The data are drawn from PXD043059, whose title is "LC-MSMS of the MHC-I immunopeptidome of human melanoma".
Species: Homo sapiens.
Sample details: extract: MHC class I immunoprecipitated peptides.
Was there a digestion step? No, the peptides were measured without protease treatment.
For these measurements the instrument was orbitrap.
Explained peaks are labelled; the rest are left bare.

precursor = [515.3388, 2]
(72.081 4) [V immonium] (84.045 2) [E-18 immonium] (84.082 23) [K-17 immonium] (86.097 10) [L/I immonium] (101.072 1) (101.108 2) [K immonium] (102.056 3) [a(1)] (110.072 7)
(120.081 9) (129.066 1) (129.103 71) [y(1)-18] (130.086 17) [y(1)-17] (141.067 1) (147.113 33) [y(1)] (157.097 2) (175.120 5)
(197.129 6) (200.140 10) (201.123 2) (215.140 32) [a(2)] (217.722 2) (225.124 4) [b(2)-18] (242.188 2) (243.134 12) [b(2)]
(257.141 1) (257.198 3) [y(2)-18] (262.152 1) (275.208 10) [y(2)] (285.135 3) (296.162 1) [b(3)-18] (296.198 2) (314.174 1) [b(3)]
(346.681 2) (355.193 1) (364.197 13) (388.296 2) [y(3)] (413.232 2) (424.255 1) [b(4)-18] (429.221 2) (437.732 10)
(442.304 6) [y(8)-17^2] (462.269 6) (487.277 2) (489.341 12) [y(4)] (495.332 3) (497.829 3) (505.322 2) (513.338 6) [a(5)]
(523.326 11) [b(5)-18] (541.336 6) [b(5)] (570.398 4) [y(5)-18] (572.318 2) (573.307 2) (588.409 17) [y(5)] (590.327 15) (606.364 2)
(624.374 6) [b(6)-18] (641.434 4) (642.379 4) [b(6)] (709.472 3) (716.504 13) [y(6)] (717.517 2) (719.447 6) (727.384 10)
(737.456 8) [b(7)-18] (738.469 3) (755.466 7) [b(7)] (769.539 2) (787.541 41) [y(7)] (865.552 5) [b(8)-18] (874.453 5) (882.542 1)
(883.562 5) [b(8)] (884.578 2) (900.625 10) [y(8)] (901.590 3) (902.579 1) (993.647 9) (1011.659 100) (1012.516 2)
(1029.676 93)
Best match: ELAKVTIKK, 99%
PTMs: none
Formula: C47H88N12O13
Theoretical neutral mass: 1028.6594 Da
Mass error: +3.6 ppm
Intensity explained: 52%
Cleavages seen: 8 of 8
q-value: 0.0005
Taxon: Homo sapiens
Neutral mass: 1028.663 Da
Residues whose order the peaks leave open: none
Probable second peptide in the scan: GVFHQTVSR (2+), giving b(2) 157.097, y(1) 175.120, y(2) 262.152, y(4) 462.269, y(5) 590.327, y(6) 727.384, y(7) 874.453